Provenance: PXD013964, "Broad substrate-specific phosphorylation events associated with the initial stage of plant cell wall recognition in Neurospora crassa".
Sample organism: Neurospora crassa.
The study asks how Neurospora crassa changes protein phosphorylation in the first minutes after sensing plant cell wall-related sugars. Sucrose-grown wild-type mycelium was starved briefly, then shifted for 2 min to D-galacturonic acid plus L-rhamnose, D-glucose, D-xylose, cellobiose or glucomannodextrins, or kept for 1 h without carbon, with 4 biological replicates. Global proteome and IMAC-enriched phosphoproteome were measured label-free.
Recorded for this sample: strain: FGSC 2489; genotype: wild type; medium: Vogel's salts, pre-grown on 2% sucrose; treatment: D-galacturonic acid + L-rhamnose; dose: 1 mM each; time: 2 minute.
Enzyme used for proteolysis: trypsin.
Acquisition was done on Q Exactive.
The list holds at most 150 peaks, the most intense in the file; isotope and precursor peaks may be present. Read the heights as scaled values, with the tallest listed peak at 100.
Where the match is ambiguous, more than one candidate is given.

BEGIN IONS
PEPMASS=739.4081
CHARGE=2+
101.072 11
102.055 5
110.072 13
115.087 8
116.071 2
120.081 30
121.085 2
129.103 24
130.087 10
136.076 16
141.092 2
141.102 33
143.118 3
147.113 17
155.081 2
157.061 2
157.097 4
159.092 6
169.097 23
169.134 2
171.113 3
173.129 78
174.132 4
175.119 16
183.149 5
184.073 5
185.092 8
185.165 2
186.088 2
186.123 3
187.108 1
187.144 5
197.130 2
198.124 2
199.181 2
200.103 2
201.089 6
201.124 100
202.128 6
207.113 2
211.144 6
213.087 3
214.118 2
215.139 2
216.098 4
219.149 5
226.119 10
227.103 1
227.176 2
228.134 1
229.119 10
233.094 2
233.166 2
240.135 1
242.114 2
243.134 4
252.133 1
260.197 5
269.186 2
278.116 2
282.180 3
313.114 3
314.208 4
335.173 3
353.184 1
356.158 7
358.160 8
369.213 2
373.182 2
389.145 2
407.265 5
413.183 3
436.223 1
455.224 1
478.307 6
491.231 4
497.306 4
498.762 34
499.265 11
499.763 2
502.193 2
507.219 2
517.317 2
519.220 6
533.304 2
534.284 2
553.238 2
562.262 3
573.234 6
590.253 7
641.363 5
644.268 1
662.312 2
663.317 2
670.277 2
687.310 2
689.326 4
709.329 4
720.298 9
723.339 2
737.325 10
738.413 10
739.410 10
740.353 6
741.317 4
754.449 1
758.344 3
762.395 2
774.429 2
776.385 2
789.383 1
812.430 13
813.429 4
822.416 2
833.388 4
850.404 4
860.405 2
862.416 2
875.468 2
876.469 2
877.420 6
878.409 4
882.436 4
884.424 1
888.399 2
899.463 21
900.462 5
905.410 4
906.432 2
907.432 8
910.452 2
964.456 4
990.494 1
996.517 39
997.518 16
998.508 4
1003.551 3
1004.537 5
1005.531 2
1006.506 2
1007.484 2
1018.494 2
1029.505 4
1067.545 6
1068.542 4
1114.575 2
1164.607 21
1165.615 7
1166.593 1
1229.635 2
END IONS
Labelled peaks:
m/z 120.081: F immonium
m/z 121.085: F immonium isotope
m/z 129.103: y1-H2O+
m/z 130.087: y1-NH3+
m/z 136.076: Y immonium
m/z 141.102: internal-PA-CO
m/z 147.113: y1+
m/z 157.097: internal-PS-CO
m/z 169.097: internal-PA
m/z 173.129: a2+
m/z 174.132: a2+ isotope
m/z 183.149: internal-IP-CO
m/z 185.092: internal-PS
m/z 201.124: b2+
m/z 202.128: b2+ isotope
m/z 211.144: internal-IP
m/z 242.114: internal-PSG
m/z 260.197: y2+
m/z 278.116: internal-NY
m/z 282.180: internal-IPA
m/z 314.208: b3+
m/z 353.184: internal-PAPS
m/z 356.158: internal-PSGN
m/z 407.265: y3+
m/z 478.307: y4+
m/z 498.762: y9++
m/z 499.265: y9++ isotope
m/z 499.763: y9++ 2nd isotope
m/z 519.220: internal-PSGNY
m/z 534.284: y10++
m/z 641.363: y5+
m/z 739.410: precursor++
m/z 812.430: y7+
m/z 813.429: y7+ isotope
m/z 882.436: y8-NH3+
m/z 899.463: y8+
m/z 900.462: y8+ isotope
m/z 996.517: y9+
m/z 997.518: y9+ isotope
m/z 1067.545: y10+
m/z 1068.542: y10+ isotope
m/z 1164.607: y11+
m/z 1165.615: y11+ isotope
Proposed sequence: TVIPAPSGNYAFIK 99%
Modifications: none
Source protein: non-specific serine/threonine protein kinase (stk-31, Q7S6A6)
Protein's organism: Neurospora crassa
Order taken from the database: T1-V2, G8-N9